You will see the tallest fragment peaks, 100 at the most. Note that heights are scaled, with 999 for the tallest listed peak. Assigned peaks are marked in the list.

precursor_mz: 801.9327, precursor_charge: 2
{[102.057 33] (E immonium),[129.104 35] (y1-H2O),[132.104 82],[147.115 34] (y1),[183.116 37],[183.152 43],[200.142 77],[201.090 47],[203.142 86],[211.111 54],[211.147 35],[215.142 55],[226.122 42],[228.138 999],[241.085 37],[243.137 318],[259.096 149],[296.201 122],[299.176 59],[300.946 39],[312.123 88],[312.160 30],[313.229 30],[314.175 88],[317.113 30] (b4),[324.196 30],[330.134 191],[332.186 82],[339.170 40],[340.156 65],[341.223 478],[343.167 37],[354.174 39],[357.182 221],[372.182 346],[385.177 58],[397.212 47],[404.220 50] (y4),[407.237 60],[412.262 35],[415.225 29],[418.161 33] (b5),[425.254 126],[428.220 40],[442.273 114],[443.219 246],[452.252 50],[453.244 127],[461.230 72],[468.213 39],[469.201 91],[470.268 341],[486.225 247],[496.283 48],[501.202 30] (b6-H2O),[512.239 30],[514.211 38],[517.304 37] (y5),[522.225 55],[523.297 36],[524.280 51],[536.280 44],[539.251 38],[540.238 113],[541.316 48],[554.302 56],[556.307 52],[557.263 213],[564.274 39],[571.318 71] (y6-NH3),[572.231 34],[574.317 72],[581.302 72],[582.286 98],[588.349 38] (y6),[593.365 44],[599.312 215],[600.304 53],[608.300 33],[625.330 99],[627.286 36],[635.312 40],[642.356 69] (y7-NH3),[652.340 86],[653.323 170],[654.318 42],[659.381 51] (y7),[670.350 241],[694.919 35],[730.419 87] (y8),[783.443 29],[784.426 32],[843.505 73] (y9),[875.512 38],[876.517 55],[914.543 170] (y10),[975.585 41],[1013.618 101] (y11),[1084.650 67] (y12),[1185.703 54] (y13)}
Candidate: GGSDTTAVALAAALGAEK
How sure: 90%
Elemental formula: C67H115N19O26 | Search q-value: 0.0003 | Observed mass: 1601.851 Da

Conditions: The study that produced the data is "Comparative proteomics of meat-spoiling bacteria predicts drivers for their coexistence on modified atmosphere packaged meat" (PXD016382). The sample: material: bacterial cells; medium: meat simulation medium; time: exponential growth phase. Proteolysis: trypsin. The mass spectrometer used was Q Exactive HF-X, with HCD as the fragmentation method.